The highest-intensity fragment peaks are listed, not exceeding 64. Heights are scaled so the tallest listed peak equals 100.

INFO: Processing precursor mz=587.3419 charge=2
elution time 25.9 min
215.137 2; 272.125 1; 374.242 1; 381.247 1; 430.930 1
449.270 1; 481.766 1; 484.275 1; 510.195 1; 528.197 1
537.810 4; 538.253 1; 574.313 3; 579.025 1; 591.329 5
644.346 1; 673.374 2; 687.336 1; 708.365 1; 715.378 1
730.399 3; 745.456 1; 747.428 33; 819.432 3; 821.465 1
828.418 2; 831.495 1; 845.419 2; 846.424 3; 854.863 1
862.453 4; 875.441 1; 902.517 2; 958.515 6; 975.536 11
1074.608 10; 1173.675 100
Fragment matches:
591.329 y4
747.428 y6 +GV
862.453 y7 +D
975.536 y8 +I
1074.608 y9 +V
537.810 y9++
484.275 b5
902.517 b8 +VYR
574.313 y4-NH3
673.374 y5-NH3
730.399 y6-NH3
845.419 y7-NH3
958.515 y8-NH3
1173.675 prec
272.125 DGV internal
846.424 y7-NH3 isotope
Call: VVIDGVYRPR
Confidence: 99%
Formula: C53H88N16O14
Calculated mass: 1172.6666 Da
Precursor mass error: +2.3 ppm
Matched intensity: 87%
Protein's organism: Caulobacter vibrioides
Measured neutral mass: 1172.669 Da
Peptide ends: one end was not made by the enzyme
Order not shown by the fragments: Y7-R8, P9-R10

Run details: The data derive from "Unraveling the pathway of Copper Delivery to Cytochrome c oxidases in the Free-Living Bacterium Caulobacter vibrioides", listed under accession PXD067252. The biological material was derived from Caulobacter vibrioides NA1000. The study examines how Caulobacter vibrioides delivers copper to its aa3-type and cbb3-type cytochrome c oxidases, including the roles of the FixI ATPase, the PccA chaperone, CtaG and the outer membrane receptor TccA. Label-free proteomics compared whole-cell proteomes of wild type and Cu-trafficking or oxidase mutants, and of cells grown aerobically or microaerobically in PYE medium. Sample details: strain: NA1000; material: whole cells. Digest: trypsin. Spectra from timsTOF Pro.